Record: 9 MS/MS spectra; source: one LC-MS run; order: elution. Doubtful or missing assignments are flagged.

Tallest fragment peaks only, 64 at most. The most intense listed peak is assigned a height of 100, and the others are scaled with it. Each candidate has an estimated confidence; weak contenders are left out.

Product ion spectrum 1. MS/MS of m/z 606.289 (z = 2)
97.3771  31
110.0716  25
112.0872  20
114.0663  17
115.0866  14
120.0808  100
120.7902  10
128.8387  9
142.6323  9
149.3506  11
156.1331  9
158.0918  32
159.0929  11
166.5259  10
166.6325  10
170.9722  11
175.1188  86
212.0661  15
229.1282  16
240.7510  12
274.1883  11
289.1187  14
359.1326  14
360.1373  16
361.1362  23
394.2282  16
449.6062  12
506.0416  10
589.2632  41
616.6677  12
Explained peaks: none
Candidate peptides: none found

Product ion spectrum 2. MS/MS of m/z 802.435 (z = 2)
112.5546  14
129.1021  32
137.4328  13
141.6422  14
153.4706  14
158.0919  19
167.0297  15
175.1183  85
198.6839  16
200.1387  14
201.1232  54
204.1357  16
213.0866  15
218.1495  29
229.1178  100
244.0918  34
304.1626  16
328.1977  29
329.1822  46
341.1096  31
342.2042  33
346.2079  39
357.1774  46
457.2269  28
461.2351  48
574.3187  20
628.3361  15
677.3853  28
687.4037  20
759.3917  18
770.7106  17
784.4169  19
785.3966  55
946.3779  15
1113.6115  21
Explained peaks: none
Candidate peptides: not identified

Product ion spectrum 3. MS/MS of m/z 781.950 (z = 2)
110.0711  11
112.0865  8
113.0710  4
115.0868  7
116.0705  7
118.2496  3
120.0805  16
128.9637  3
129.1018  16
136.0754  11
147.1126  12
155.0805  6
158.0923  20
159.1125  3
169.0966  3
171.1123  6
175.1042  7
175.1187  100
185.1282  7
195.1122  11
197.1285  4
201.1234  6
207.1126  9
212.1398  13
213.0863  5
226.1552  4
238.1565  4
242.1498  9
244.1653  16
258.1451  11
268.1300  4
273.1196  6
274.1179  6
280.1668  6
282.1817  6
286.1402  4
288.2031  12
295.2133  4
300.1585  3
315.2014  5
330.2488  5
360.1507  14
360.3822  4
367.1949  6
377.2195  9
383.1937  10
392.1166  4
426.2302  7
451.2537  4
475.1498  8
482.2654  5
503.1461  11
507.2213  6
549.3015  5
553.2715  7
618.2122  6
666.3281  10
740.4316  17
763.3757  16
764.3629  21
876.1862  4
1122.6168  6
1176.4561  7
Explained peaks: y1-H2O = 129.10, y1 = 147.11, y2-H2O = 226.16, y2 = 244.17, b3-H2O = 295.21, y3 = 315.20, y4-NH3 = 426.23, y7 = 740.43, y11 = 1122.62
Candidate peptides:
1. KALQPGLDPSLQAPK	85%

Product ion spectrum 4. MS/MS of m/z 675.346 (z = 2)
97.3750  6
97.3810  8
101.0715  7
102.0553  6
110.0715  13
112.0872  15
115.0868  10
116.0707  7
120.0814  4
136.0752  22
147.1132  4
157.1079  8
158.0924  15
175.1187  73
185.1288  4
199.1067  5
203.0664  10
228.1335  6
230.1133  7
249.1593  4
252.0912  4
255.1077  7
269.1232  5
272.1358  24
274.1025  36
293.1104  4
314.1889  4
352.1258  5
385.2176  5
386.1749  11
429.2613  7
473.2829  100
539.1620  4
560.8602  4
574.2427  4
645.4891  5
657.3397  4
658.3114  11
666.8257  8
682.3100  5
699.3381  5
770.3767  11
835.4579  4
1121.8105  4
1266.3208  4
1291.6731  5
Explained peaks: E immonium = 102.06, R-NH3 immonium = 112.09, Y immonium = 136.08, y1-H2O = 157.11, y1-NH3 = 158.09, y1 = 175.12, b3 = 386.17, prec-NH3++ = 666.83, b6-NH3 = 682.31, b6 = 699.34, b7 = 770.38, y7 = 835.46
Candidate peptides:
1. RNDELAALYER	75%

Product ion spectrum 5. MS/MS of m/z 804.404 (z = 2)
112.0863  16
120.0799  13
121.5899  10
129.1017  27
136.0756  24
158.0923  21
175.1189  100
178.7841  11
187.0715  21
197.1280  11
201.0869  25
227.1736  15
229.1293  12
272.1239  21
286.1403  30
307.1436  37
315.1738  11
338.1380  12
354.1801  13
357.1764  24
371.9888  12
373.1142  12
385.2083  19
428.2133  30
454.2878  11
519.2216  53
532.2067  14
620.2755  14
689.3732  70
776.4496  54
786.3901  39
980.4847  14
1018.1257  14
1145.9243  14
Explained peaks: none
Candidate peptides: unknown

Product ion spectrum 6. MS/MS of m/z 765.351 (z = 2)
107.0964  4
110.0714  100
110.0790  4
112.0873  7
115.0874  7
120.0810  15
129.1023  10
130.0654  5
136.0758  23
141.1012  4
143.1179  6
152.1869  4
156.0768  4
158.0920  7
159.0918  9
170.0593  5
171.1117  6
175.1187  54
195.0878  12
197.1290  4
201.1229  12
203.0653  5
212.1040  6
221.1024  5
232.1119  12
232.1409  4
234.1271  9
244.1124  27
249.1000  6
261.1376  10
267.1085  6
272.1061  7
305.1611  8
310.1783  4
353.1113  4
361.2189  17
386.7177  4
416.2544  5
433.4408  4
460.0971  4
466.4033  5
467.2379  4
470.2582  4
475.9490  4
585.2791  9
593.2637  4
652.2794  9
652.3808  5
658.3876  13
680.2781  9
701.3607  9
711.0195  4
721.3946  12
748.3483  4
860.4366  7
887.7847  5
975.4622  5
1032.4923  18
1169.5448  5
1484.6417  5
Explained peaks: none
Candidate peptides: not identified

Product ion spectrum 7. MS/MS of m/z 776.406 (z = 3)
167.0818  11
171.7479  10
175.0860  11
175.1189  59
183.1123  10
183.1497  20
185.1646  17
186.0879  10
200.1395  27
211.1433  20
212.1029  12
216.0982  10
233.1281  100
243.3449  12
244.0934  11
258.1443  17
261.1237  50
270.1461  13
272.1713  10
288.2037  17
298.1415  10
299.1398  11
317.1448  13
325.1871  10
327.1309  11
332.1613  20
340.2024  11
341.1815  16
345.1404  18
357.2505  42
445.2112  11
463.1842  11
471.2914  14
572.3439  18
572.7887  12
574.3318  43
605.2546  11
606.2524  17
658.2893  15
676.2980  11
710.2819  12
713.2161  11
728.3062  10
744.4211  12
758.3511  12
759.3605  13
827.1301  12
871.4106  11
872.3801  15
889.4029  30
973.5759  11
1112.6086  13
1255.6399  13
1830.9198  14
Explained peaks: y1 = 175.12, y2 = 288.20, b8++ = 445.21, b11++ = 572.79, b5-H2O = 658.29, b5 = 676.30, b8-NH3 = 872.38, b8 = 889.40, y11 = 1112.61
Candidate peptides:
1. GRWM[+15.9949]EAAAALAAAAASWVAAPLR	25%

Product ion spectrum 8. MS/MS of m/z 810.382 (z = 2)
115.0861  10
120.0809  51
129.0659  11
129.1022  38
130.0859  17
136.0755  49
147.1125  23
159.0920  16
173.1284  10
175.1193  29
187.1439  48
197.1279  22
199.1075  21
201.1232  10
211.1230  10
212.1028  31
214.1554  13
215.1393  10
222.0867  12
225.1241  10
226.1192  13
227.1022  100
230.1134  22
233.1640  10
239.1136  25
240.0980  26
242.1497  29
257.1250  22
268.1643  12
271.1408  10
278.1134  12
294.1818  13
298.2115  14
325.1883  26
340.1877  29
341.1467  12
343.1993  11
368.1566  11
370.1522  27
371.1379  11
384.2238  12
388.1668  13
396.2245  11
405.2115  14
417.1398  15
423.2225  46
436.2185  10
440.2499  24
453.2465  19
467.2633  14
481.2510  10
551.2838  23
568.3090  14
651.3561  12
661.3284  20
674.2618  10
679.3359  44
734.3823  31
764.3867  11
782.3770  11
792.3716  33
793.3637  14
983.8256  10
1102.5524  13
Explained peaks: none
Candidate peptides: unknown

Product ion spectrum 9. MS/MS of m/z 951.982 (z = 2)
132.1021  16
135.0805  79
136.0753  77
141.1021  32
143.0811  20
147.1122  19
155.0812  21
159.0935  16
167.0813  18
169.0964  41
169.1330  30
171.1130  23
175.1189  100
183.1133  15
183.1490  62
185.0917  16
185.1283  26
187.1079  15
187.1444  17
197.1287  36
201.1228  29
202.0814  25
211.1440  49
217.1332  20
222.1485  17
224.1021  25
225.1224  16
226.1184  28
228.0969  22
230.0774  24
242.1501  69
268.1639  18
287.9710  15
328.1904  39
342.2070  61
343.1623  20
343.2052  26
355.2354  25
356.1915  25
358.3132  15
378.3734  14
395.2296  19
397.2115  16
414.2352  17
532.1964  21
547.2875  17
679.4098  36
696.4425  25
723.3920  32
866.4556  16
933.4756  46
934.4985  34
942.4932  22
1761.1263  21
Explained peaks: none
Candidate peptides: no peptide assigned

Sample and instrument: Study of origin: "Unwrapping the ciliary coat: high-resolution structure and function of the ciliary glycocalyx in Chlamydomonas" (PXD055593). Sampled organism(s): Chlamydomonas reinhardtii. The study characterises the ciliary glycocalyx of Chlamydomonas reinhardtii, whose main component is the mucin-like glycoprotein FMG1B, using cryo-EM, cryo-ET and proteomics, and compares wild type with fmg1b and fmg1a-fmg1b mutants. The runs deposited here are in-source CID LC-MS/MS analyses of isolated cilia from the wild-type strain, used to identify N-glycosites of FMG1B. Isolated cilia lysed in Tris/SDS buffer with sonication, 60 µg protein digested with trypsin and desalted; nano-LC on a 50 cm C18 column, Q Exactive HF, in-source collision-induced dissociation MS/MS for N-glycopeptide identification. Conditions of this sample: strain: M32; genotype: wild type; material: isolated cilia. The enzyme used for digestion was trypsin. The fragmentation method was HCD, and the measurements were made on Q Exactive HF.